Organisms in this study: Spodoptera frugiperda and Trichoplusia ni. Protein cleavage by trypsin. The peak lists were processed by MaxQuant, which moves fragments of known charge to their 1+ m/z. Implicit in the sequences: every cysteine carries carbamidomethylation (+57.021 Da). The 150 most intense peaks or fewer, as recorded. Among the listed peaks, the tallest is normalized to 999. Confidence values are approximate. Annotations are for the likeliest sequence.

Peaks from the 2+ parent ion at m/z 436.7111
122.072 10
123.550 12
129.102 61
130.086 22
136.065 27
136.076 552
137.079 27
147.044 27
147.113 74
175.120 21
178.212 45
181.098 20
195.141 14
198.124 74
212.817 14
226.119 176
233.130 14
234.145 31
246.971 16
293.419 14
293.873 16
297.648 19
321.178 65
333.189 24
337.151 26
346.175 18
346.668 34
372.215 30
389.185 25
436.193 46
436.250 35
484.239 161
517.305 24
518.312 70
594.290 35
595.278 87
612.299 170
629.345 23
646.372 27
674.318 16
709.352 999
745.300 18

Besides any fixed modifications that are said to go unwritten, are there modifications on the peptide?
No, none.

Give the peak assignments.
709.352 = y(6), 136.076 = imm Y, 226.119 = internal PQ, 612.299 = y(5), 484.239 = y(4), 595.278 = y(5)-NH3, 147.113 = y(1), 198.124 = internal PQ-CO, 321.178 = y(3), 129.102 = y(1)-H2O, 594.290 = y(5)-H2O, 346.668 = y(6)-NH3++, 234.145 = y(2), 137.079 = imm Y iso1, 389.185 = b(3), 130.086 = y(1)-NH3, 297.648 = y(5)-H2O++, 346.175 = y(6)-H2O++, 233.130 = a(2)

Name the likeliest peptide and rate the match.
YPQYSSK
Estimated confidence: 0.99

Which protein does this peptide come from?
Ubiquitin-like domain-containing CTD phosphatase 1 (LOC118270351, A0A2H1VVM5, Spodoptera frugiperda), residues 245 to 251 (not unique: other genes encoding it, 1).

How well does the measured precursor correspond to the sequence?
Theoretical m/z 436.7111; mass error +0.1 ppm.

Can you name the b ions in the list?
b3.